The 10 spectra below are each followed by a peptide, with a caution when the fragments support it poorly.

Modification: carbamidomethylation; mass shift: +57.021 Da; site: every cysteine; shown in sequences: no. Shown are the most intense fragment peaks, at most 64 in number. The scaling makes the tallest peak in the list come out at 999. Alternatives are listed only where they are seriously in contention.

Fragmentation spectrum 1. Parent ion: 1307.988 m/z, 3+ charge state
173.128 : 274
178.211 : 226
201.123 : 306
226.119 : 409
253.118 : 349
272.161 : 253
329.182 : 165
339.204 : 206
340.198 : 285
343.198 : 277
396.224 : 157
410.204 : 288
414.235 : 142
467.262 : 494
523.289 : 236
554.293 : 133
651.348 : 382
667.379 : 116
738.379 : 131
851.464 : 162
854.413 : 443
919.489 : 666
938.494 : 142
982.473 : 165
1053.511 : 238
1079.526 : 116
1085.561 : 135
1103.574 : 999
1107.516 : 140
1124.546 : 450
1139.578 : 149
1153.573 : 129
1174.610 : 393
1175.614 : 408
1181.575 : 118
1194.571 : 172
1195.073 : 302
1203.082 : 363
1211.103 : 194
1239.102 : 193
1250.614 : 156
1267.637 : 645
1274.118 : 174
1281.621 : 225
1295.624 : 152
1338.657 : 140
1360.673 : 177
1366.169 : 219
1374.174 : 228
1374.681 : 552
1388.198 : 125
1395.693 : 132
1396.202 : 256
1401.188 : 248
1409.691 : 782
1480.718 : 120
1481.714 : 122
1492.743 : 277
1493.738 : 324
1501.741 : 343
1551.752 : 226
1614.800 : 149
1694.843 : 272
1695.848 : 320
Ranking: no peptide assigned

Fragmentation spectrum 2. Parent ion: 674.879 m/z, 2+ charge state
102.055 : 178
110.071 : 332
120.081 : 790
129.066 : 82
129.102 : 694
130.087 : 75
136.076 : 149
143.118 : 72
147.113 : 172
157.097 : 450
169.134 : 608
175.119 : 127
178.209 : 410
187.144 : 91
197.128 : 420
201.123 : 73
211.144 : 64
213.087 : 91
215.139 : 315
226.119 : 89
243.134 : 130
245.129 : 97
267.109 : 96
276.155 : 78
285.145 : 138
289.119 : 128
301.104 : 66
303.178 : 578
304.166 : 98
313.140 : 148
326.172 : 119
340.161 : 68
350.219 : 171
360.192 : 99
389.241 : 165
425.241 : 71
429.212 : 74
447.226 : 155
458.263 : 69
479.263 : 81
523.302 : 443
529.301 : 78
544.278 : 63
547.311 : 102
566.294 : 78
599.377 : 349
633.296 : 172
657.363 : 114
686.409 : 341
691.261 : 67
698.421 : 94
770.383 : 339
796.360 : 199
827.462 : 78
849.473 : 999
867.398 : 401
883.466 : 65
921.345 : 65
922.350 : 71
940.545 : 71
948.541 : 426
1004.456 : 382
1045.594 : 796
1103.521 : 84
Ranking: {"[Acetyl]-IFPVYSPIIEK with an M+1 precursor": 0.90}
Fragment matches: E immonium = 102.055; F immonium = 120.081; y1-H2O = 129.102; y1-NH3 = 130.087; Y immonium = 136.076; y1 = 147.113; y2 = 276.155; int. PVY = 360.192; y3 = 389.241; y7++ = 425.241; int. PVYS = 447.226; y9++ = 523.302; int. PVYSP = 544.278; y5 = 599.377; int. PVYSPI = 657.363; y6 = 686.409; y7 = 849.473; y8 = 948.541; y9 = 1045.594

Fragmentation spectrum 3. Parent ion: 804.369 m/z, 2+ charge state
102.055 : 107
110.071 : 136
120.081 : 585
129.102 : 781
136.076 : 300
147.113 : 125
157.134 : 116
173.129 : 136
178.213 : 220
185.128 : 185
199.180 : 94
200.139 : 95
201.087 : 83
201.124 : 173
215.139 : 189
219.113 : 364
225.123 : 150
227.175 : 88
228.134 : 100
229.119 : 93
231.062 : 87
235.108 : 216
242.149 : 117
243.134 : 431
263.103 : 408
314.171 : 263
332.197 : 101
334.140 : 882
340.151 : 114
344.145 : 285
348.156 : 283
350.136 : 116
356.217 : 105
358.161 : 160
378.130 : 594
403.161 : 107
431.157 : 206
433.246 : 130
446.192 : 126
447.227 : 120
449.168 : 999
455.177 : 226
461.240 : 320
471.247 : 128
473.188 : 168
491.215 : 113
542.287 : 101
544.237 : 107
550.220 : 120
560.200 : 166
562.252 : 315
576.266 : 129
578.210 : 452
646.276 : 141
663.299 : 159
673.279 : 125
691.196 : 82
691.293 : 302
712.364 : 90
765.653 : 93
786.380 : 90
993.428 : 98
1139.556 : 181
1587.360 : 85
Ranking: none found

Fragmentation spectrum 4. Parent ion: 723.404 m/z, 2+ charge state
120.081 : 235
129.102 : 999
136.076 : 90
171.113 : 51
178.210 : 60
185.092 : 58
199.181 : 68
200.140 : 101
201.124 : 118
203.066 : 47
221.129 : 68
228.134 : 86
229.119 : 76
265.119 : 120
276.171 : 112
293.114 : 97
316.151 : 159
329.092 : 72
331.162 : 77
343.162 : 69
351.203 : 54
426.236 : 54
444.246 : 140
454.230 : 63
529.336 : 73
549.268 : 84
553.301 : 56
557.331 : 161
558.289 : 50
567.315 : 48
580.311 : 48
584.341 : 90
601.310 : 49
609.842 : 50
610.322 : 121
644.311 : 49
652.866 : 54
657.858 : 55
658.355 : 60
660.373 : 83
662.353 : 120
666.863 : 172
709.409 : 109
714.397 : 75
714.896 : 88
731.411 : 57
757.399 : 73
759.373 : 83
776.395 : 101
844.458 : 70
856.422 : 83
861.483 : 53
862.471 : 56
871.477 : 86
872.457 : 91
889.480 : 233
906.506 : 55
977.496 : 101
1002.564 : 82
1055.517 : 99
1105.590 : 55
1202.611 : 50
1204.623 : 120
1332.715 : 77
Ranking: no confident match

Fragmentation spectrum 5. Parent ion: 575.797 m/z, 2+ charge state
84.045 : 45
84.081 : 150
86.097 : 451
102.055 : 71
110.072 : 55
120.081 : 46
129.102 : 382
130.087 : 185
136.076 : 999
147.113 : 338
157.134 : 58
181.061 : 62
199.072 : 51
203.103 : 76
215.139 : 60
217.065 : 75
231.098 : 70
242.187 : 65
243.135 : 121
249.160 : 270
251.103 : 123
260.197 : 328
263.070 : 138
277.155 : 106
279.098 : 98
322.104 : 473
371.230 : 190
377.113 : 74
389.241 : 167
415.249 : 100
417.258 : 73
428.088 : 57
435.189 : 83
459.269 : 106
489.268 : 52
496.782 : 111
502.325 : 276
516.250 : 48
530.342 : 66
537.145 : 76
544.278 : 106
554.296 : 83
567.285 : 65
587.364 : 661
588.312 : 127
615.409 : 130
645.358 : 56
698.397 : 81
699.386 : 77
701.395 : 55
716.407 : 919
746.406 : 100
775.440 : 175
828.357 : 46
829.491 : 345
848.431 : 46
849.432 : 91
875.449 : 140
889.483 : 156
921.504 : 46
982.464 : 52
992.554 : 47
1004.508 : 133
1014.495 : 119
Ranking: {"[Acetyl]-DYLEGLNRK with an M+1 precursor": 0.90}
Fragment matches: E-H2O immonium = 84.045; K-NH3 immonium = 84.081; L/I immonium = 86.097; E immonium = 102.055; y1-H2O = 129.102; y1-NH3 = 130.087; Y immonium = 136.076; y1 = 147.113; int. LE-CO = 215.139; int. LE = 243.135; int. YL-CO = 249.160; int. YL = 277.155; y7++ = 415.249; y3 = 417.258; y8++ = 496.782; y4 = 530.342; y5 = 587.364; y6-H2O = 698.397; y6-NH3 = 699.386; y6 = 716.407; y7 = 829.491; y8 = 992.554

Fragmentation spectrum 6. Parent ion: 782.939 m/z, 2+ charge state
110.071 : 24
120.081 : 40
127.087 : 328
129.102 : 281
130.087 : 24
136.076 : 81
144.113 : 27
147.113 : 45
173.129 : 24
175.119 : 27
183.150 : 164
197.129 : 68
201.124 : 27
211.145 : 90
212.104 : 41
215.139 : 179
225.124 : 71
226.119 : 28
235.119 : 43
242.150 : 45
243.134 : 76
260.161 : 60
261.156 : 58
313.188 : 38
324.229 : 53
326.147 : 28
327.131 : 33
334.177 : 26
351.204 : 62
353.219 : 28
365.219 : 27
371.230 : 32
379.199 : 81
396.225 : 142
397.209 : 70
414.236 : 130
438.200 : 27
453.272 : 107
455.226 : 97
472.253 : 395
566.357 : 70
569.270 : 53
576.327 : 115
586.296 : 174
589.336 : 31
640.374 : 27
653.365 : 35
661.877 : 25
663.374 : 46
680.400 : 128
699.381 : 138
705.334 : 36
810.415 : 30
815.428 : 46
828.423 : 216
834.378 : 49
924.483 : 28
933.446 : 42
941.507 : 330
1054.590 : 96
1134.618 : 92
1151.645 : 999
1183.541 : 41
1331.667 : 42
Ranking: {"[Acetyl]-EIKPILELNPNNK with an M+1 precursor": 0.98}
Fragment matches: y1-H2O = 129.102; y1-NH3 = 130.087; y1 = 147.113; int. PI-CO = 183.150; int. PI = 211.145; int. NP = 212.104; int. LE-CO = 215.139; int. LE-H2O = 225.124; int. LE = 243.134; y2 = 261.156; int. PIL = 324.229; int. NPN = 326.147; int. PILE = 453.272; y4-NH3 = 455.226; y4 = 472.253; int. PILEL = 566.357; y5-NH3 = 569.270; y10++ = 576.327; y5 = 586.296; y11++ = 640.374; int. PILELN = 680.400; y6 = 699.381; y7-H2O = 810.415; y7 = 828.423; y8-NH3 = 924.483; y8 = 941.507; y9 = 1054.590; y10-NH3 = 1134.618; y10 = 1151.645

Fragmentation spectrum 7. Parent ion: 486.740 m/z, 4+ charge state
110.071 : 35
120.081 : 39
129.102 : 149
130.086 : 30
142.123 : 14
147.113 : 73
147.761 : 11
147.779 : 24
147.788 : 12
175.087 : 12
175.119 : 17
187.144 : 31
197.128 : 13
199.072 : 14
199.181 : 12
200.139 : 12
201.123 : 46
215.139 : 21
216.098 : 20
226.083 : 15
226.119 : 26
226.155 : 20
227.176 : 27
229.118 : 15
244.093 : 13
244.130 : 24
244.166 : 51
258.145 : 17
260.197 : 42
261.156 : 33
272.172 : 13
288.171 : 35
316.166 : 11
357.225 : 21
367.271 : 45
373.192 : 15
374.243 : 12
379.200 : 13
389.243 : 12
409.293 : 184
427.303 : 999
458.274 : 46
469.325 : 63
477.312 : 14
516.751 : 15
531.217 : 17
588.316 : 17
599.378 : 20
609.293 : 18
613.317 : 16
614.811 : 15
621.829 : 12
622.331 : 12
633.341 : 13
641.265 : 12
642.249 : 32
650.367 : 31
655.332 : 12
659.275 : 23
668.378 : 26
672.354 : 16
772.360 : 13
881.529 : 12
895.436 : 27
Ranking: not identified

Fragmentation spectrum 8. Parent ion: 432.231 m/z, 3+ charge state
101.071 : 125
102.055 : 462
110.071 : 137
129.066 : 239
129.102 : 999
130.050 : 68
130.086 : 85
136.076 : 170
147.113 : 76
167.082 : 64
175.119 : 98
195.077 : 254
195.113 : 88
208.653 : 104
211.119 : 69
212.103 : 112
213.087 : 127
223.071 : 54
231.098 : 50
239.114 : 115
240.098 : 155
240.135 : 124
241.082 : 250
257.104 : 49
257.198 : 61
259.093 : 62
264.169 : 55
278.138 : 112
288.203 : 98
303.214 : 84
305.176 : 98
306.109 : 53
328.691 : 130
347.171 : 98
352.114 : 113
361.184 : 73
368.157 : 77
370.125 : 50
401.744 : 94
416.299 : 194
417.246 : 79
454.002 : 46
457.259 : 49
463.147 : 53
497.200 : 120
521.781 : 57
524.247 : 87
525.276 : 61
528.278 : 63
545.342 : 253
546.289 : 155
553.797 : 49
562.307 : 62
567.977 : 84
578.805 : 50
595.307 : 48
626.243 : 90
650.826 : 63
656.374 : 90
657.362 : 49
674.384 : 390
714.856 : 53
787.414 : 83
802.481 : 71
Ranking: unidentified

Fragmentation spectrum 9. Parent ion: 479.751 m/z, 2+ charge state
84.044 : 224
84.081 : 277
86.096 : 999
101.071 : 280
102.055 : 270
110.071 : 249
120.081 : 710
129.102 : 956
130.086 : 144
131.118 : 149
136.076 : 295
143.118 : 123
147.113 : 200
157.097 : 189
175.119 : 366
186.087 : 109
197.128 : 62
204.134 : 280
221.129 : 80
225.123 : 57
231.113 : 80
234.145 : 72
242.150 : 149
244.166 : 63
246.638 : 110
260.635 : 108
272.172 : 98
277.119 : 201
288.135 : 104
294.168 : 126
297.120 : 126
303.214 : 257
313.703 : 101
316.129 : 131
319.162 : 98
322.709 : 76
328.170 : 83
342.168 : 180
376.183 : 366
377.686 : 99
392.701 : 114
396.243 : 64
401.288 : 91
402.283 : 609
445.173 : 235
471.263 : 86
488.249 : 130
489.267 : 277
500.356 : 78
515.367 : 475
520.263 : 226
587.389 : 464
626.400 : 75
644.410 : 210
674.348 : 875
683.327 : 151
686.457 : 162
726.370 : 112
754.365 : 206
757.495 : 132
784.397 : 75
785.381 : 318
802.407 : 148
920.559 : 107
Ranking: {"[Acetyl]-LQGQLGDGK with an M+1 precursor": 0.90}
Fragment matches: Q-NH3 immonium = 84.044; K-NH3 immonium = 84.081; L/I immonium = 86.096; Q immonium = 101.071; y1-H2O = 129.102; y1-NH3 = 130.086; y1 = 147.113; y2 = 204.134; y3 = 319.162; y4 = 376.183; y8-H2O++ = 392.701; y5 = 489.267; y7 = 674.348; y8-H2O = 784.397; y8-NH3 = 785.381; y8 = 802.407

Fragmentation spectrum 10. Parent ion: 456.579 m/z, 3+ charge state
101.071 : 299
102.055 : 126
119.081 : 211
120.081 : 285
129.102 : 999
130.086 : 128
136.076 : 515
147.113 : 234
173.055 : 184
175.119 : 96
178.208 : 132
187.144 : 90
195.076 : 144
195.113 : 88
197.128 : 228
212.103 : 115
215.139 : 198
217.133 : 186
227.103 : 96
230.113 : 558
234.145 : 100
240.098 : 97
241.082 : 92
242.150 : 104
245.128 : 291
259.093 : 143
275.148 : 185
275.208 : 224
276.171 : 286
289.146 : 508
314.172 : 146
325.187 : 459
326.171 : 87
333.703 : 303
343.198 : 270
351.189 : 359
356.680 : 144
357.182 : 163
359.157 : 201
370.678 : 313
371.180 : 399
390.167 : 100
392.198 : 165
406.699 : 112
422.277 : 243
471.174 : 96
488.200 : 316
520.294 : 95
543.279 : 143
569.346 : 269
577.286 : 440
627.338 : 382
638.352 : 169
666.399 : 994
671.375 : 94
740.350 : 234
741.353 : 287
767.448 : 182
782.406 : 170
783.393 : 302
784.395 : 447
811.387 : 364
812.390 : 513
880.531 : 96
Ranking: not identified

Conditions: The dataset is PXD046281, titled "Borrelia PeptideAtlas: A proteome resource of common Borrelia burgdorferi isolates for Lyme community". Species: Borreliella burgdorferi. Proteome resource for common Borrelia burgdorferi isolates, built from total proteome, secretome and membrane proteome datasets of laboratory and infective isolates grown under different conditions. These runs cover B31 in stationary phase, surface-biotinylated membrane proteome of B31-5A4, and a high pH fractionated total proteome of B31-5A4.